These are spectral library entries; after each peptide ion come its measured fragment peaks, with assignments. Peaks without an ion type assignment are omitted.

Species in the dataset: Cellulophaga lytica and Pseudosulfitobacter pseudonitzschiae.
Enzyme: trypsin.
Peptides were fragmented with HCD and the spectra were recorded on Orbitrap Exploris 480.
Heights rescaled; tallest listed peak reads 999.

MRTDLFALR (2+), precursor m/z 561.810
104.053 184 imm(M)
120.081 999 imm(F)
158.092 82 y(1)-NH3
175.119 411 y(1)
271.122 175 b(2)-NH3
271.178 74 y(2)-NH3
288.148 77 b(2)
504.223 330 b(4)
506.308 96 y(4)
552.801 129 p-H2O++
553.295 125 p-NH3++
617.308 89 b(5)
619.393 439 y(5)
734.422 111 y(6)
764.377 208 b(6)
920.503 165 a(8)
948.497 275 b(8)
974.542 122 y(8)-NH3
Confidence: 0.99

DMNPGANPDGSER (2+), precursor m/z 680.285
155.082 38 int PG
175.120 140 y(1)
219.080 245 a(2)
247.074 237 b(2)
330.649 36 y(6)++
340.163 140 int NPGA
361.118 101 b(3)
437.215 95 int PGANP
448.218 173 y(4)
491.224 43 y(10)-H2O++
500.229 999 y(10)++
557.252 135 y(11)++
660.297 511 y(6)
671.777 112 p-NH3++
774.337 276 y(7)
845.376 132 y(8)
902.398 184 y(9)
999.453 857 y(10)
1113.500 94 y(11)
Confidence: 0.99

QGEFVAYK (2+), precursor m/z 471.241
101.071 155 a(1)
102.055 277 imm(E)
120.081 679 imm(F)
129.102 479 y(1)-H2O
130.086 292 y(1)-NH3
136.076 400 imm(Y)
147.113 623 y(1)
168.076 63 b(2)-H2O
169.061 157 b(2)-NH3
187.071 61 int GE
292.165 57 y(2)-H2O
298.103 195 b(3)-NH3
310.176 515 y(2)
381.214 872 y(3)
444.188 129 b(4)-H2O
445.172 236 b(4)-NH3
462.235 999 p-H2O++
480.282 428 y(4)
543.256 226 b(5)-H2O
544.245 108 b(5)-NH3
614.294 436 b(6)-H2O
627.351 393 y(5)
738.378 66 y(6)-H2O
756.395 134 y(6)
777.354 96 b(7)-H2O
813.414 196 y(7)
Confidence: 0.99